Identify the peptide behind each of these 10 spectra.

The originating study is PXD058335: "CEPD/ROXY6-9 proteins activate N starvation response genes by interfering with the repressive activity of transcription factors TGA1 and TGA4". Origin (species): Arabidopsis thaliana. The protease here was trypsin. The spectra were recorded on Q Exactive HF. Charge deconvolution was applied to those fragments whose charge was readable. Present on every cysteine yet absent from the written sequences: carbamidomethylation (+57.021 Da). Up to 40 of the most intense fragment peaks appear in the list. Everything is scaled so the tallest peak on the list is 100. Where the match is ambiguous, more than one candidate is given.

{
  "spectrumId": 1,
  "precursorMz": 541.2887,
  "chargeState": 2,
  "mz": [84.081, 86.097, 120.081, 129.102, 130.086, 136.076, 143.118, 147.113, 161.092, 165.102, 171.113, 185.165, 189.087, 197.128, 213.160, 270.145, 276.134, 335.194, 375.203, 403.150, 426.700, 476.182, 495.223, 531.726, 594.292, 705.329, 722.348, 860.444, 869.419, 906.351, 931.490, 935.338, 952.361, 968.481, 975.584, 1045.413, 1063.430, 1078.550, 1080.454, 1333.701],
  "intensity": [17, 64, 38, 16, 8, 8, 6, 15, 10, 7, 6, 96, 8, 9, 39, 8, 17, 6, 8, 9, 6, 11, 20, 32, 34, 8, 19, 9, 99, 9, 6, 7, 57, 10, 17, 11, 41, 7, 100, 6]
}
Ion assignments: y1 (147.113) | y3 (335.194) | y4 (495.223) | y5 (594.292) | y6 (722.348) | y7 (869.419) | y8 (968.481) | b2 (213.160) | y1-18 (129.102) | y1-17 (130.086) | y6-17 (705.329) | y7-17^2 (426.700) | a2 (185.165) | internal-TS-28 (161.092) | internal-TS (189.087) | internal-FQ (276.134) | internal-VFQ (375.203) | imm(K-17) (84.081) | imm(L/I) (86.097) | imm(F) (120.081)
Assignment: LVFQVCTSK (confidence 99%)
PTMs: only the fixed ones
Molecular formula: C48H80N12O14S
Error: -0.8 ppm
Matched intensity: 59%
Bond coverage: 7 of 8
Neutral mass: 1080.563 Da

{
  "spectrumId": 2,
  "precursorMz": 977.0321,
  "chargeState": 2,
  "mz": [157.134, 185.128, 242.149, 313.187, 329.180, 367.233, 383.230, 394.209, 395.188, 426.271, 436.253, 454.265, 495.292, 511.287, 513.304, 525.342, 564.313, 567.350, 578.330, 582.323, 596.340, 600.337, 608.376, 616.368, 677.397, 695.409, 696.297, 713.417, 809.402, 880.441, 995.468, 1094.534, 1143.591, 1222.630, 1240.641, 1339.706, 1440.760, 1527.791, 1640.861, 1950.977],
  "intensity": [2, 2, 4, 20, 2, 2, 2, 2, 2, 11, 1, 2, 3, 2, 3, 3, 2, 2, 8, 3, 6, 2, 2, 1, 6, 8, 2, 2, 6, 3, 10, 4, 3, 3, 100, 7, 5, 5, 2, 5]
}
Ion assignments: y6 (616.368) | y11 (1143.591) | y12 (1240.641) | y13 (1339.706) | y14 (1440.760) | y15 (1527.791) | y16 (1640.861) | b2 (185.128) | b3 (313.187) | b4 (426.271) | b5 (513.304) | b7 (713.417) | y12-18 (1222.630) | b5-18 (495.292) | b6-18 (596.340) | b7-18 (695.409) | a2 (157.134) | internal-IQ (242.149) | internal-QLS (329.180)
Assignment: AIQLSTVPPAETEAIADVK (confidence 90%)
PTMs: none
Molecular formula: C86H145N21O30
Error: +1.5 ppm
Matched intensity: 73%
Bond coverage: 8 of 18
Neutral mass: 1952.050 Da

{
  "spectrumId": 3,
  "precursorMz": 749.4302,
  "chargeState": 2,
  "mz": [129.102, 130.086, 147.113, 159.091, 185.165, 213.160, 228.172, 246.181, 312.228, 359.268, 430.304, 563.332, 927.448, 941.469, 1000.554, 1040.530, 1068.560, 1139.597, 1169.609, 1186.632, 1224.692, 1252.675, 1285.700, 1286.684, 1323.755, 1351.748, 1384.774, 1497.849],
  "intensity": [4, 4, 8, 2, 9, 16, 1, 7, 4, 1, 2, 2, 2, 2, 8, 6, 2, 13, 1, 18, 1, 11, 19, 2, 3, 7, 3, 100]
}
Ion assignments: y1 (147.113) | y2 (246.181) | y3 (359.268) | y4 (430.304) | y10 (1000.554) | y11 (1186.632) | y12 (1285.700) | y13 (1384.774) | b2 (213.160) | b3 (312.228) | b10 (1068.560) | b11 (1139.597) | b12 (1252.675) | b13 (1351.748) | y1-18 (129.102) | y1-17 (130.086) | y2-18 (228.172) | y11-17 (1169.609) | a2 (185.165) | a12 (1224.692) | a13 (1323.755) | precursor (1497.849) | imm(W) (159.091)
Assignment: LVVWGGNRGEALVK (confidence 99%)
PTMs: none
Molecular formula: C68H112N20O18
Error: -0.3 ppm
Matched intensity: 95%
Bond coverage: 8 of 13
Neutral mass: 1496.846 Da

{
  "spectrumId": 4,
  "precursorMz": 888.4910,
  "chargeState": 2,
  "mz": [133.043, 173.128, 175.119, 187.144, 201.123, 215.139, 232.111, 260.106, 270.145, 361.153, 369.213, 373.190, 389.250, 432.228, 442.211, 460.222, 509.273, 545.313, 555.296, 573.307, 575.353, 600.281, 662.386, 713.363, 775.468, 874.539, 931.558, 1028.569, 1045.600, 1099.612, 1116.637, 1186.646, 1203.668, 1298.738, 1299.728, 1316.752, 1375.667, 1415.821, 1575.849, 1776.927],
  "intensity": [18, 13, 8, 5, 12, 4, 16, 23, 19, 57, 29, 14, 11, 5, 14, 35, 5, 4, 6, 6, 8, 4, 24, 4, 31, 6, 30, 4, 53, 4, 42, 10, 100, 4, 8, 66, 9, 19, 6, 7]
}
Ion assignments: y1 (175.119) | y3 (389.250) | y5 (575.353) | y6 (662.386) | y7 (775.468) | y8 (874.539) | y9 (931.558) | y10 (1045.600) | y11 (1116.637) | y12 (1203.668) | y13 (1316.752) | y14 (1415.821) | y15 (1575.849) | b2 (201.123) | b3 (361.153) | b4 (460.222) | b5 (573.307) | y10-17 (1028.569) | y11-17 (1099.612) | y12-17 (1186.646) | y13-18 (1298.738) | y13-17 (1299.728) | b4-18 (442.211) | b5-18 (555.296) | b7-18 (713.363) | a2 (173.128) | a4 (432.228) | a5 (545.313) | internal-TL-28 (187.144) | internal-TL (215.139) | internal-CV-28 (232.111) | internal-CV (260.106) | internal-ICV (373.190) | imm(C(cam)) (133.043)
Assignment: SICVLSANGVISSVTLR (confidence 99%)
PTMs: only the fixed ones
Molecular formula: C75H134N22O25S
Error: +3.6 ppm
Matched intensity: 90%
Bond coverage: 13 of 16
Neutral mass: 1774.967 Da

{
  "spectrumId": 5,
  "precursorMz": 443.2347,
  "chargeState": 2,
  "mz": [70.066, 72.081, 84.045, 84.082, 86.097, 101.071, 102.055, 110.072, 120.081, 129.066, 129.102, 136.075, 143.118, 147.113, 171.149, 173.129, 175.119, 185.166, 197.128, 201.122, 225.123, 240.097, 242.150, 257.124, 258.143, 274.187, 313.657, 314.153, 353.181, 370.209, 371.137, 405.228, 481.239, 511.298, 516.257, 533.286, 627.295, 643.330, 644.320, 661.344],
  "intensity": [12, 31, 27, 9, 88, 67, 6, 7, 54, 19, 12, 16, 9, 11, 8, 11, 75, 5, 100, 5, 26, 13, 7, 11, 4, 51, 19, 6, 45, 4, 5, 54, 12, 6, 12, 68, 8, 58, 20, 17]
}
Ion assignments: y1 (175.119) | y2 (274.187) | y3 (405.228) | y4 (533.286) | y5 (661.344) | b2 (225.123) | b3 (353.181) | b4 (481.239) | y4-17 (516.257) | y5-17 (644.320) | a1 (84.045) | a2 (197.128) | internal-IQ (242.150) | internal-QQ (257.124) | internal-IQQ (370.209) | imm(V) (72.081) | imm(L/I) (86.097) | imm(Q) (101.071)
Assignment: (pyro)-QIQQMVR (confidence 99%)
PTMs: cyclisation to pyroglutamate on the N-terminus
Molecular formula: C37H64N12O11S
Error: +1.2 ppm
Matched intensity: 70%
Bond coverage: 5 of 6
Neutral mass: 884.455 Da

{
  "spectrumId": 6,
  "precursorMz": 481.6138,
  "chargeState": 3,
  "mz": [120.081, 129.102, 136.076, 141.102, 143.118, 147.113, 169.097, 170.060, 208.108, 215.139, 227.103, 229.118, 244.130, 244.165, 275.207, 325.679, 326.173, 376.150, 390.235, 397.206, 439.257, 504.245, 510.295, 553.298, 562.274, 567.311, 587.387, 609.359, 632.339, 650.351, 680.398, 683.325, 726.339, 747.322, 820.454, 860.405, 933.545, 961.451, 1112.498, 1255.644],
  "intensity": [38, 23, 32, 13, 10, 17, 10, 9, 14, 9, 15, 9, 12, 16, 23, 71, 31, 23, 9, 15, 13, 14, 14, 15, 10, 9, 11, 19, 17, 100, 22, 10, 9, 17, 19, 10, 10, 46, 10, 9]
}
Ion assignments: y1 (147.113) | y2 (275.207) | y3 (390.235) | y4 (553.298) | y5 (650.351) | y5^2 (325.679) | y7 (820.454) | y8 (933.545) | b2 (169.097) | b4 (397.206) | b5 (510.295) | b7 (680.398) | y1-18 (129.102) | y5-18 (632.339) | a2 (141.102) | internal-PE (227.103) | internal-EV (229.118) | internal-DK (244.130) | internal-PEV (326.173) | internal-PYD (376.150) | internal-PEVI (439.257) | internal-PYDK (504.245) | internal-PEVILG (609.359) | imm(Y) (136.076)
Assignment: APEVILGLPYDKK (confidence 99%)
PTMs: none
Molecular formula: C68H111N15O19
Error: +1.0 ppm
Matched intensity: 70%
Bond coverage: 10 of 12
Neutral mass: 1441.820 Da

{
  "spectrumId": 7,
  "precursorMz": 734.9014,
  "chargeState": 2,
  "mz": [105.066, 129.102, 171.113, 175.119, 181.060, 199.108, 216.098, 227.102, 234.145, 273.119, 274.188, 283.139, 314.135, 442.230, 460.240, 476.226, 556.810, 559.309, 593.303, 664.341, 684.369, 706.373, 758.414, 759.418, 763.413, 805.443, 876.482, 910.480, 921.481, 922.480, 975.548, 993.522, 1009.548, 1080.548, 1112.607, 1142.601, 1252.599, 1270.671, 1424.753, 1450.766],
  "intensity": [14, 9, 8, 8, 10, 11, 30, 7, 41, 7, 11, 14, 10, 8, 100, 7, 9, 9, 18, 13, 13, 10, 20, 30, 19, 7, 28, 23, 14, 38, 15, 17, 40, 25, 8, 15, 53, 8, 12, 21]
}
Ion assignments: y2 (234.145) | y4 (460.240) | y5 (559.309) | y6 (706.373) | y7 (805.443) | y8 (876.482) | y9 (975.548) | y10 (1112.607) | y10^2 (556.810) | y12 (1270.671) | y13^2 (684.369) | b2 (199.108) | b6 (593.303) | b7 (664.341) | b8 (763.413) | b9 (910.480) | b10 (1009.548) | y1-18 (129.102) | y4-18 (442.230) | b5-18 (476.226) | a2 (171.113) | internal-PE (227.102) | internal-PES (314.135)
Assignment: TPASHVAVFVPESK (confidence 90%)
PTMs: none
Molecular formula: C67H105N17O20
Error: +10.9 ppm
Matched intensity: 55%
Bond coverage: 10 of 13
Neutral mass: 1467.788 Da

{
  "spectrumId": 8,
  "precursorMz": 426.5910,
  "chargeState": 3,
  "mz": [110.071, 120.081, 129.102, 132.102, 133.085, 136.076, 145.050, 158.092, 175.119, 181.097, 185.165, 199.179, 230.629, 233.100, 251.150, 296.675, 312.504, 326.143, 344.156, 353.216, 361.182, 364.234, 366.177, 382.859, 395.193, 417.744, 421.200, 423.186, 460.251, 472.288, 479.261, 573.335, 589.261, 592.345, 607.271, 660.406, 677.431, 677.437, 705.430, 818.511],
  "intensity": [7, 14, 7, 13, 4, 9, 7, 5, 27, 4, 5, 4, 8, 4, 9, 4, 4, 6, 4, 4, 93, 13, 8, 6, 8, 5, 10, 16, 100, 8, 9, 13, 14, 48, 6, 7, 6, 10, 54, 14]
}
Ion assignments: y1 (175.119) | y3 (361.182) | y3^2 (181.097) | y4 (460.251) | y4^2 (230.629) | y5 (573.335) | b3 (364.234) | b5 (592.345) | b5^2 (296.675) | b6 (705.430) | b6^2 (353.216) | b7 (818.511) | y1-17 (158.092) | y3-17 (344.156) | a2 (199.179) | a6 (677.431) | internal-LH (251.150) | internal-HLD (366.177) | internal-LHLD (479.261) | imm(H) (110.071)
Assignment: ILHLDLLVGER (confidence 99%)
PTMs: none
Molecular formula: C58H100N16O16
Error: +0.7 ppm
Matched intensity: 73%
Bond coverage: 6 of 10
Neutral mass: 1276.751 Da

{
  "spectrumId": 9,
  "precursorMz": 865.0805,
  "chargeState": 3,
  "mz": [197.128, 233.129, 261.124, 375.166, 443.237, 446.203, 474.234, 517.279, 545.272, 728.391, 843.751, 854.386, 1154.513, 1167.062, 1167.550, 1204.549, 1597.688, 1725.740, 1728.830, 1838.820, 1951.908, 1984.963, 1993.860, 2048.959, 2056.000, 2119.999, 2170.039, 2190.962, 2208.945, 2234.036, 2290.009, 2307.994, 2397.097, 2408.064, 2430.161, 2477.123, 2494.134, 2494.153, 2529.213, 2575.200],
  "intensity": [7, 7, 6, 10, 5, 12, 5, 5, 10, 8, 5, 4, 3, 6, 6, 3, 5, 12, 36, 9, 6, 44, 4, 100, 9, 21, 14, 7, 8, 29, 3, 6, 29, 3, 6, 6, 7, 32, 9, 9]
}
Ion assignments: y4 (443.237) | y14 (1597.688) | y15 (1725.740) | y16 (1838.820) | y17 (1951.908) | y18 (2048.959) | y19 (2119.999) | y20 (2234.036) | y21 (2397.097) | y22 (2494.153) | b2 (197.128) | b4 (474.234) | b5 (545.272) | y18-64 (1984.963) | y19-64 (2056.000) | y20-64 (2170.039) | y22-64 (2430.161) | y22-17 (2477.123) | a5 (517.279) | precursor-64^3 (843.751) | internal-PY-28 (233.129) | internal-PY (261.124) | internal-PYN (375.166) | internal-PYNA (446.203)
Assignment: VPYNAPLIQFSSWM(ox)GGDRDGNPR (confidence 90%)
PTMs: oxidation on M14
Molecular formula: C114H169N33O35S
Error: +0.7 ppm
Matched intensity: 76%
Bond coverage: 10 of 22
Neutral mass: 2592.220 Da

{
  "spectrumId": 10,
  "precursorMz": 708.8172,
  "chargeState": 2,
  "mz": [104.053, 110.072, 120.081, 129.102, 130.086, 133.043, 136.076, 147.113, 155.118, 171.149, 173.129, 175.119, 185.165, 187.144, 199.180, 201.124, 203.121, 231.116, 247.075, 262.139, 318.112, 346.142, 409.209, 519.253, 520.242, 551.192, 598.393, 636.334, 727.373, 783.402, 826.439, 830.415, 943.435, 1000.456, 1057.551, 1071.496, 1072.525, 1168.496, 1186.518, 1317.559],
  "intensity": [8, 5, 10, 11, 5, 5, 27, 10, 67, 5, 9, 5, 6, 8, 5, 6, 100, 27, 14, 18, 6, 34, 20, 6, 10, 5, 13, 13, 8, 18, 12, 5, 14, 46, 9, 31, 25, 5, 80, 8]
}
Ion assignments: y1 (147.113) | y2 (262.139) | y3 (409.209) | y5 (636.334) | y6 (783.402) | y7 (943.435) | y8 (1000.456) | y9 (1071.496) | y10 (1186.518) | y11 (1317.559) | b2 (231.116) | b3 (346.142) | y1-18 (129.102) | y1-17 (130.086) | y4-18 (519.253) | y4-17 (520.242) | a2 (203.121) | internal-MD (247.075) | internal-MDA (318.112) | imm(M) (104.053) | imm(F) (120.081) | imm(C(cam)) (133.043)
Assignment: VMDAGCFVQFDK (confidence 99%)
PTMs: only the fixed ones
Molecular formula: C62H93N15O19S2
Error: -1.1 ppm
Matched intensity: 69%
Bond coverage: 10 of 11
Neutral mass: 1415.620 Da